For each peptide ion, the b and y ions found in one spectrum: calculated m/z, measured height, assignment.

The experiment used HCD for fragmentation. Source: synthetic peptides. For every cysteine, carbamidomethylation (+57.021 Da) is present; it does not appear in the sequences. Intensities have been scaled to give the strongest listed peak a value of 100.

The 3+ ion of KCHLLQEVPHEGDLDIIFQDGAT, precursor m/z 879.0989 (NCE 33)
120.0655	11	y1
191.1026	5	y2
289.1329	3	b2
426.1918	4	b3
491.2096	3	y5
539.2759	7	b4
638.2780	3	y6
652.3599	9	b5
686.3455	6	b11(2+)
772.3698	14	b13(2+)
780.4185	5	b6
828.9117	5	b14(2+)
886.4252	100	b15(2+)
909.4611	8	b7
942.9673	58	b16(2+)
999.5093	31	b17(2+)
1008.5295	22	b8
1073.0435	10	b18(2+)

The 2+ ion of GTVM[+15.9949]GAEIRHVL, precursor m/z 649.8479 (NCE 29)
132.1019	1	y1
159.0764	9	b2
231.1703	12	y2
258.1448	20	b3
368.2292	13	y3
405.1802	13	b4
419.2507	1	y7(2+)
447.7614	4	y8(2+)
462.2017	2	b5
466.2369	3	b9(2+)
521.2791	81	y9(2+)
524.3303	29	y4
533.2388	3	b6
534.7664	65	b10(2+)
570.8134	72	y10(2+)
584.3006	70	b11(2+)
621.3372	10	y11(2+)
637.4144	32	y5
662.2814	4	b7
766.4570	32	y6
775.3655	2	b8
837.4941	18	y7
894.5156	100	y8
931.4666	12	b9
1041.5510	38	y9
1068.5255	15	b10
1140.6194	4	y10

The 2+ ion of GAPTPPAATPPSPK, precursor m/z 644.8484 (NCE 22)
129.0659	1	b2
226.1186	3	b3
244.1656	1	y2
327.1663	18	b4
424.2191	2	b5
481.7689	100	y10(2+)
525.3031	5	y5
532.2928	1	y11(2+)
580.8192	86	y12(2+)
626.3508	2	y6
663.3461	1	b8
697.3879	1	y7
764.3937	3	b9
768.4250	1	y8
865.4778	8	y9
962.5306	40	y10
1063.5782	4	y11
1160.6310	1	y12

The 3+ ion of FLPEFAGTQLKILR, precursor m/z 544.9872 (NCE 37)
175.1190	40	y1
261.1598	24	b2
265.1947	3	y4(2+)
288.2030	30	y2
321.7367	3	y5(2+)
385.7660	6	y6(2+)
401.2871	57	y3
436.2898	16	y7(2+)
464.8005	56	y8(2+)
500.3191	75	y9(2+)
529.3820	70	y4
573.8533	100	y10(2+)
638.3746	39	y11(2+)
642.4661	55	y5
686.9010	26	y12(2+)
770.5247	35	y6
871.5724	21	y7
928.5938	89	y8
999.6309	64	y9
1146.6993	51	y10
1275.7419	16	y11

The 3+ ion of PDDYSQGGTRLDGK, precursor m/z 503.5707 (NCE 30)
147.1128	56	y1
204.1343	78	y2
213.0870	35	b2
319.1612	11	y3
328.1139	29	b3
466.2514	18	y9(2+)
491.1772	12	b4
509.7674	33	y10(2+)
591.2991	73	y11(2+)
648.8126	59	y12(2+)
653.2889	39	b12(2+)
706.3260	100	y13(2+)
803.4370	35	y8

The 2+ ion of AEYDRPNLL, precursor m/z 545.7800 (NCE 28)
132.1019	41	y1
201.0870	42	b2
245.1860	11	y2
359.2289	26	y3
480.2327	11	b8(2+)
727.4097	23	y6
846.3741	30	b7
890.4730	100	y7
959.4581	17	b8

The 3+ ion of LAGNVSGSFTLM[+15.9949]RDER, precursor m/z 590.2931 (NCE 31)
175.1190	16	y1
185.1284	32	b2
242.1499	7	b3
304.1616	85	y2
356.1928	9	b4
418.2082	1	y6(2+)
455.2613	6	b5
468.7320	1	y7(2+)
542.2662	2	y8(2+)
585.7822	4	y9(2+)
599.3148	1	b7
614.2930	25	y10(2+)
657.8090	98	y11(2+)
675.8453	10	b13(2+)
686.3468	1	b8
707.3432	29	y12(2+)
764.3646	14	y13(2+)
792.8754	100	y14(2+)
828.3939	54	y15(2+)
835.4091	2	y6

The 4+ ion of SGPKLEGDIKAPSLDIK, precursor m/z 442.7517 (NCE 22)
145.0608	33	b2
147.1128	11	y1
188.1155	1	y3(2+)
242.1135	1	b3
242.1499	1	b5(2+)
244.6576	4	y4(2+)
260.1969	58	y2
306.6712	12	b6(2+)
328.8745	1	y9(3+)
335.1819	3	b7(2+)
336.7000	11	y6(2+)
342.5257	1	b10(3+)
366.2047	2	b11(3+)
367.2168	1	y10(3+)
370.2085	6	b4
372.2185	4	y7(2+)
375.2238	19	y3
386.2239	2	y11(3+)
392.6954	7	b8(2+)
398.5557	2	b12(3+)
427.5663	2	b13(3+)
429.2381	1	y12(3+)
436.2660	11	y8(2+)
449.2375	1	b9(2+)
466.9328	1	y13(3+)
483.2926	11	b5
488.3079	11	y4
492.8080	33	y9(2+)
503.6034	2	b15(3+)
509.6311	2	y14(3+)
513.2849	2	b10(2+)
541.9821	100	y15(3+)
548.8035	16	b11(2+)
550.3215	9	y10(2+)
560.9892	37	y16(3+)
575.3399	6	y5
578.8323	36	y11(2+)
597.3299	3	b12(2+)
612.3351	11	b6
640.8459	21	b13(2+)
643.3535	5	y12(2+)
669.3566	3	b7
672.3926	11	y6
697.3879	4	b14(2+)
699.8956	6	y13(2+)
743.4298	8	y7
754.9014	2	b15(2+)
763.9431	1	y14(2+)
784.3835	5	b8
871.5247	1	y8
897.4677	5	b9
1025.5626	1	b10